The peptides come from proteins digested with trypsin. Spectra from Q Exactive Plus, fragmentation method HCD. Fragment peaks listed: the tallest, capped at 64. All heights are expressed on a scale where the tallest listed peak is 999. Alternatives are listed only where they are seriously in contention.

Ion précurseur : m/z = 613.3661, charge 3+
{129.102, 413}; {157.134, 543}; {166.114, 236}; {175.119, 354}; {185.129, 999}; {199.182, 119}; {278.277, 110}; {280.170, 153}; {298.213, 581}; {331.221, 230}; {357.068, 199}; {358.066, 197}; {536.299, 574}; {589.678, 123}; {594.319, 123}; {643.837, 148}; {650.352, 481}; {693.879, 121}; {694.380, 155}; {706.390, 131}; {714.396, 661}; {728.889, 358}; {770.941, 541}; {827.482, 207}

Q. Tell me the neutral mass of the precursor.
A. 1837.076 Da, i.e. (m/z − 1.00728) × 3.

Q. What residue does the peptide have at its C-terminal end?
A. R (arginine).

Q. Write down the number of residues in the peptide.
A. 16 residues in total.

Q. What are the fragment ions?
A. {"b2": 185.129, "y12 2+": 714.396, "b3": 298.213, "y9 2+": 536.299, "a2": 157.134, "y13 2+": 770.941, "y11 2+": 650.352, "y1": 175.119, "y2 2+": 166.114, "y2": 331.221, "y14 2+": 827.482, "y4 2+": 280.170}

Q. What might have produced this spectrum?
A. ALLIKLDGQVLDLDRR - 0.99

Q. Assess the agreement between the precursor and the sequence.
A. -1.1 ppm, based on a calculated m/z of 613.3668.

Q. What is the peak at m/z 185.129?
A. Ion: b2. m/z: 185.129. Corresponds to the first 2 residues (AL), charge 1+.

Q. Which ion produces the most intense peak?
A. Identity of m/z 185.129: b2 - the first 2 residues (AL), charge 1+.

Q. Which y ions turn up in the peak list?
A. y1, y2, y4, y9, y11, y12, y13 and y14.